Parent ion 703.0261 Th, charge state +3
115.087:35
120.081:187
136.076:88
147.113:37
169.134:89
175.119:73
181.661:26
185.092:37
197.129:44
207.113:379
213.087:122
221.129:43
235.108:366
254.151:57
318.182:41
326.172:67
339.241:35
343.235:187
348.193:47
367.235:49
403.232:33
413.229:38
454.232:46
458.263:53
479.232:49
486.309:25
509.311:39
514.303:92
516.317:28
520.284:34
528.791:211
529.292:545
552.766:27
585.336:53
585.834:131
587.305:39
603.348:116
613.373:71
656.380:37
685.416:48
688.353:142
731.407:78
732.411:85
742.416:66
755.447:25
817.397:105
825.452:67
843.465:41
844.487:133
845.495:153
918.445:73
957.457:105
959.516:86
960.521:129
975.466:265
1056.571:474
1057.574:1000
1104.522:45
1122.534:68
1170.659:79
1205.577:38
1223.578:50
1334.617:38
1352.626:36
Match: AAPVGLFVETFGTETEDPVK - firm
Modified residues: none
Elemental formula: C96H147N21O32
Monoisotopic mass: 2106.0521 Da
Explained intensity: 28%
Backbone bonds with an ion: 13 of 19
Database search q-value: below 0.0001
Organism: Mycobacterium tuberculosis
Measured neutral mass: 2106.056 Da
Order not shown by the fragments: A1-L6, P18-V19
Interpreted peaks: 115.087 = a2; 120.081 = immonium F; 147.113 = y1; 254.151 = int(PVG); 318.182 = int(GLF); 343.235 = y3; 367.235 = int(PVGL); 458.263 = y4; 479.232 = y9-18^2; 509.311 = b6; 514.303 = int(PVGLF); 552.766 = y10-18^2; 587.305 = y5; 613.373 = int(PVGLFV); 656.380 = b7; 688.353 = y6; 755.447 = b8; 817.397 = y7; 918.445 = y8; 957.457 = y9-18; 975.466 = y9; 1104.522 = y10-18; 1122.534 = y10; 1205.577 = y11-18; 1223.578 = y11; 1334.617 = y12-18; 1352.626 = y12
Further peaks fit a co-eluting peptide: AYLPDLQSILDR [z=2] - 175.119 = y1; 235.108 = b2; 348.193 = b3; 403.232 = y3; 516.317 = y4; 603.348 = y5; 731.407 = y6; 844.487 = y7; 959.516 = y8; 1056.571 = y9

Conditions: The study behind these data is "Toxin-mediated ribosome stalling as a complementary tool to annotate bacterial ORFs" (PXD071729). Material from Mycobacterium tuberculosis H37Rv was analysed. Digestion was done with trypsin. Instrument of acquisition: Orbitrap Eclipse.